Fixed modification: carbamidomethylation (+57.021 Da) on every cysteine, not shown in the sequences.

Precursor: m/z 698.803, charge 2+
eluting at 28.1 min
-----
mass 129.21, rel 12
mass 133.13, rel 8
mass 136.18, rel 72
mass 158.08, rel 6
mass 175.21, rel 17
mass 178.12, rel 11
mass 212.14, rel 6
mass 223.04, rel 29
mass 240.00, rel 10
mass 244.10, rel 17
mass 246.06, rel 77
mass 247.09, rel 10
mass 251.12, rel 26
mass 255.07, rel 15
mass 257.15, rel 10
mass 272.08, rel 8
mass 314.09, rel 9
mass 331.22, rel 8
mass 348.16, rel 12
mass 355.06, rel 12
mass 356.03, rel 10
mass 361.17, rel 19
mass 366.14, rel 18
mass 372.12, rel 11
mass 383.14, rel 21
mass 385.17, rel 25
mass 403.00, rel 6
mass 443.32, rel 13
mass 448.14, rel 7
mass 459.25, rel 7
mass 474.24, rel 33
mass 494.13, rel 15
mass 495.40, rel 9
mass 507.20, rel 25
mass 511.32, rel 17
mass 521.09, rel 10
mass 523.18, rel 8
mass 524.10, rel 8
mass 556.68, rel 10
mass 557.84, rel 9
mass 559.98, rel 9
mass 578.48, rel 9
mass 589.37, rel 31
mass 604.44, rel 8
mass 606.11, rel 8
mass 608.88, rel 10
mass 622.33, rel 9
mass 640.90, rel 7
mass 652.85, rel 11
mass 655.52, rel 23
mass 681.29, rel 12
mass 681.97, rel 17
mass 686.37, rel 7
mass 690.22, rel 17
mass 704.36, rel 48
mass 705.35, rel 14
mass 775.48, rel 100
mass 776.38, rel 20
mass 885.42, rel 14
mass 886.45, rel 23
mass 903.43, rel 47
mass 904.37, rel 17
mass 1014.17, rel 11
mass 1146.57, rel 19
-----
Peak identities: 175.21 [y1]; 246.06 [y2]; 361.17 [y3]; 474.24 [y4]; 589.37 [y5]; 704.36 [y6]; 775.48 [y7]; 903.43 [y8]; 1146.57 [y10]; 251.12 [b2]; 366.14 [b3]; 494.13 [b4]; 622.33 [b5]; 158.08 [y1-NH3]; 686.37 [y6-H2O]; 885.42 [y8-H2O]; 886.45 [y8-NH3]; 348.16 [b3-H2O]; 604.44 [b5-H2O]; 223.04 [a2]; 705.35 [y6 M+1]; 776.38 [y7 M+1]; 904.37 [y8 M+1]
Suggested sequence: YSDQQADDLDAR
Assignment confidence: confident
Chemical formula: C56H85N17O25; Calculated monoisotopic mass: 1395.5903 Da; Matched intensity: 53%; Bonds covered: 10 of 11; Precursor neutral mass: 1395.591 Da

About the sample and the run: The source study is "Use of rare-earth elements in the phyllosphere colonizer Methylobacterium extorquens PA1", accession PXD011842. The analysed material came from Methylorubrum extorquens PA1. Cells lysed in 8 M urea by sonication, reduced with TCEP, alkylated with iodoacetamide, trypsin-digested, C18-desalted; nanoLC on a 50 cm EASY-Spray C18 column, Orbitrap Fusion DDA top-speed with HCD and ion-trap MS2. Recorded for this sample: strain: PA1; material: bacterial cells. The peptides come from proteins digested with trypsin. Mass spectrometer Orbitrap Fusion, fragmentation HCD. Fragments were measured at unit resolution, so match them within 0.5 m/z.